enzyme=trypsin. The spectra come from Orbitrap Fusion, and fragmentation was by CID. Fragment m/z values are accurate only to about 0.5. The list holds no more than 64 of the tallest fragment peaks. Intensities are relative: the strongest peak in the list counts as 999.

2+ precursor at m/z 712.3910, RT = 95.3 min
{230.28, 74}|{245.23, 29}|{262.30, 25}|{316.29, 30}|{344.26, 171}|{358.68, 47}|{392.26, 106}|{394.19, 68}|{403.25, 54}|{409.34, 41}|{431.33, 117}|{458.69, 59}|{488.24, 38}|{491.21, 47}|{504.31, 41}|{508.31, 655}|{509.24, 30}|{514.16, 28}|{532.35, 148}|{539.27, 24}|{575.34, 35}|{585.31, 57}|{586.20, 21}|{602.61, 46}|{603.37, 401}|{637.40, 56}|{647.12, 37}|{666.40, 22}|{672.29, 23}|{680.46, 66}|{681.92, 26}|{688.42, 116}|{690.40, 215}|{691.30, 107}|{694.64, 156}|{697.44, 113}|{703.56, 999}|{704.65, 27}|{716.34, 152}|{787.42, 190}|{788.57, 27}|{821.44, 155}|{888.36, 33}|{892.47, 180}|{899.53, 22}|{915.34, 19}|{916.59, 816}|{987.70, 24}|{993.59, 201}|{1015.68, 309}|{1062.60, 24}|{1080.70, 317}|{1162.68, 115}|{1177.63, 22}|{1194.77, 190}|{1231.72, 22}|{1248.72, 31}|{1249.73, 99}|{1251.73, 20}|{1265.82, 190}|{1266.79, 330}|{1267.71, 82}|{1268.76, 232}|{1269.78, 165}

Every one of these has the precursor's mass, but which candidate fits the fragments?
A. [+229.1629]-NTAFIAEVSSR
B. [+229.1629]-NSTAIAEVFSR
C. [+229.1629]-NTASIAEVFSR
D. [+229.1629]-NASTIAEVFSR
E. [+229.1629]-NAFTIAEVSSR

B
In terms of matched b and y ions, the counts are 5 for A, 18 for B, 14 for C, 14 for D and 6 for E.

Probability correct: 99%
What each peak is: precursor-H2O++ 703.56, b7 916.59, y4 508.31, b4 603.37, y10 1080.70, b8 1015.68, y6-H2O 690.40, y9 993.59, b6 787.42, y8 892.47, b1 344.26, y7 821.44, b5 716.34, b3 532.35, b2 431.33, a5 688.42, b9 1162.68, y6-H2O iso1 691.30, y3-NH3 392.26, b10 1249.73, b4-H2O 585.31, y5 637.40, a2 403.25, y4-NH3 491.21, a3 504.31, y3 409.34, a4 575.34, y4 iso1 509.24, a1 316.29, y2-NH3 245.23, b6 iso1 788.57, y2 262.30, a8 987.70, y10-H2O 1062.60, b10-H2O 1231.72, b7-NH3 899.53, b4-H2O iso1 586.20